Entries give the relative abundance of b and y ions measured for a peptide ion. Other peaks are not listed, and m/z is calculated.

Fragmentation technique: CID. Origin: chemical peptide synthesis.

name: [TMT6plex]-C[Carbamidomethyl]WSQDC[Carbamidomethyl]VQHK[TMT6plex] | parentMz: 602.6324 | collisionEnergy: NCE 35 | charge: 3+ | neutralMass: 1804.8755
#M/Z;Abundance;Annotation
188.64;1;y1 2+
257.17;14;y2 2+
321.20;4;y3 2+
370.73;12;y4 2+
376.28;100;y1
390.20;4;b1
450.75;30;y5 2+
508.26;9;y6 2+
513.33;68;y2
572.29;16;y7 2+
576.28;92;b2
615.81;2;y8 2+
641.39;22;y3
663.31;12;b3
708.85;7;y9 2+
715.81;15;b9 2+
740.46;7;y4
791.37;13;b4
900.49;3;y5
906.40;30;b5
1015.52;1;y6
1066.43;9;b6
1165.50;9;b7
1293.56;9;b8

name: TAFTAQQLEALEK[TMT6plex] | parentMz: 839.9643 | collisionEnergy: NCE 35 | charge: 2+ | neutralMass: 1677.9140
#M/Z;Abundance;Annotation
320.16;3;b3
376.28;64;y1
421.21;3;b4
492.25;8;b5
505.32;87;y2
530.32;1;y7 2+
594.35;5;y8 2+
618.40;64;y3
620.30;12;b6
629.86;4;y9 2+
680.39;12;y10 2+
689.44;86;y4
748.36;23;b7
753.92;42;y11 2+
789.44;9;y12 2+
818.48;100;y5
861.45;25;b8
931.57;64;y6
990.49;39;b9
1059.62;38;y7
1061.53;27;b10
1174.61;38;b11
1187.68;32;y8
1258.72;17;y9
1303.65;34;b12
1359.77;5;y10
1506.84;4;y11

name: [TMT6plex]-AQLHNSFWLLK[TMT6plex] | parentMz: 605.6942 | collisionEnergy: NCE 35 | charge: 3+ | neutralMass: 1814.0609
#M/Z;Abundance;Annotation
340.21;10;b4 2+
376.28;58;y1
394.77;1;y4 2+
397.23;17;b5 2+
429.27;3;b2
440.75;30;b6 2+
468.30;2;y5 2+
489.36;73;y2
514.28;42;b7 2+
542.35;13;b3
568.84;2;y7 2+
602.44;1;y3
637.37;2;y8 2+
663.86;100;b9 2+
679.41;8;b4
720.40;28;b10 2+
788.52;40;y4
793.45;2;b5
880.48;2;b6
935.59;8;y5
1022.62;5;y6
1027.55;3;b7
1136.67;2;y7

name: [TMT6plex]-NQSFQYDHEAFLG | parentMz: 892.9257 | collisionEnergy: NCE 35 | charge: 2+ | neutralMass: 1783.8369
#M/Z;Abundance;Annotation
559.30;1;b3
625.29;9;b8 2+
673.33;3;y6
689.81;49;b9 2+
706.37;5;b4
725.33;59;b10 2+
788.36;1;y7
798.87;100;b11 2+
834.43;6;b5
855.41;51;b12 2+
951.42;1;y8
997.49;5;b6
1112.52;14;b7
1249.58;3;b8

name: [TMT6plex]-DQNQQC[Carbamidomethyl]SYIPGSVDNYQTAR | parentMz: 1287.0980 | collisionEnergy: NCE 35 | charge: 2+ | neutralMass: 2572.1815
#M/Z;Abundance;Annotation
473.26;1;b2
587.30;2;b3
604.29;1;y11 2+
638.33;2;y5
715.36;4;b4
752.37;27;y6
843.42;6;b5
867.40;4;y7
966.46;2;y8
1003.45;5;b6
1053.50;2;y9
1090.48;6;b7
1110.52;5;y10
1207.57;100;y11
1253.54;30;b8
1320.65;9;y12
1366.63;64;b9
1483.72;4;y13
1520.70;2;b11
1570.75;4;y14
1607.73;1;b12
1706.80;2;b13
1730.78;3;y15
1821.83;11;b14
1858.84;1;y16

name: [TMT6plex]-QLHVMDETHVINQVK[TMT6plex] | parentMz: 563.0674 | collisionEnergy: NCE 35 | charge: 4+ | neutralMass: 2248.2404
#M/Z;Abundance;Annotation
302.21;1;y3 2+
304.69;22;b3 2+
354.22;21;b4 2+
356.22;2;y7 3+
358.23;3;b1
359.23;6;y4 2+
376.28;55;y1
415.77;5;y5 2+
419.74;4;b5 2+
432.92;1;y9 3+
440.89;55;b9 3+
465.30;3;y6 2+
471.31;10;b2
473.91;42;b10 3+
475.34;38;y2
477.26;9;b6 2+
511.61;30;b11 3+
514.94;1;y11 3+
533.83;4;y7 2+
541.78;29;b7 2+
547.97;3;y12 3+
549.62;34;b12 3+
584.36;9;y8 2+
592.30;100;b8 2+
593.65;4;y13 3+
603.40;15;y3
608.37;14;b3
625.33;14;b14 3+
631.35;2;y14 3+
648.88;4;y9 2+
660.83;40;b9 2+
706.39;13;y10 2+
707.44;4;b4
710.37;29;b10 2+
717.45;34;y4
766.91;13;b11 2+
771.91;35;y11 2+
821.45;14;y12 2+
823.93;12;b12 2+
830.53;11;y5
887.96;22;b13 2+
929.60;1;y6
953.51;1;b6
1082.55;1;b7
1183.60;2;b8

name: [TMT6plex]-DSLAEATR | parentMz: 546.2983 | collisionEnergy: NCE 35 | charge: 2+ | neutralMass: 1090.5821
#M/Z;Abundance;Annotation
175.12;20;y1
276.17;4;y2
330.69;1;y6 2+
345.20;33;b1
347.20;65;y3
432.23;17;b2
476.25;3;y4
616.35;32;b4
660.37;8;y6
745.39;100;b5
747.40;48;y7
816.43;41;b6
917.48;26;b7

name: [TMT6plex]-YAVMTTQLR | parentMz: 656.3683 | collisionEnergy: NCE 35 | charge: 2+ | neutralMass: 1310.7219
#M/Z;Abundance;Annotation
259.16;1;y4 2+
288.20;4;y2
375.20;1;y6 2+
393.23;31;b1
416.26;2;y3
460.26;2;y8 2+
464.27;39;b2
517.31;8;y4
563.34;48;b3
618.36;15;y5
694.38;100;b4
749.40;42;y6
795.43;19;b5
848.47;30;y7
896.47;10;b6
919.50;61;y8
1024.53;20;b7
1137.62;16;b8

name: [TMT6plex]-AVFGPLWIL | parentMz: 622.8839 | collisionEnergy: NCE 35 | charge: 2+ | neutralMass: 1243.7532
#M/Z;Abundance;Annotation
245.19;43;y2
301.21;7;b1
400.28;21;b2
431.27;14;y3
547.34;14;b3
604.37;7;b4
698.42;14;y6
814.50;43;b6
845.49;14;y7
1000.58;100;b7

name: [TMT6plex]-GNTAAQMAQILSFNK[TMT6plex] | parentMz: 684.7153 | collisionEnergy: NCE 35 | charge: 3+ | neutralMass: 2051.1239
#M/Z;Abundance;Annotation
376.28;43;y1
401.23;5;b2
475.80;2;y6 2+
490.32;100;y2
539.83;2;y7 2+
573.32;5;b4
575.35;5;y8 2+
637.39;50;y3
644.36;11;b5
724.42;61;y4
740.41;16;y11 2+
772.42;64;b6
826.46;11;y13 2+
837.50;32;y5
883.48;30;y14 2+
903.46;7;b7
950.59;7;y6
974.49;11;b8
1102.55;11;b9
1215.64;5;b10

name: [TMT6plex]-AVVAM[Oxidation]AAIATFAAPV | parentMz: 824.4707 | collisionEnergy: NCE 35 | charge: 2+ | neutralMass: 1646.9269
#M/Z;Abundance;Annotation
286.18;1;y3
301.21;2;b1
400.28;3;b2
570.38;2;b4
605.33;6;y6
676.37;3;y7
717.42;100;b5
788.45;6;b6
789.45;4;y8
859.49;3;b7
972.57;6;b8
1043.61;4;b9
1078.56;1;y11
1144.66;2;b10
1149.60;1;y12
1291.73;1;b11
1362.77;4;b12
1433.80;19;b13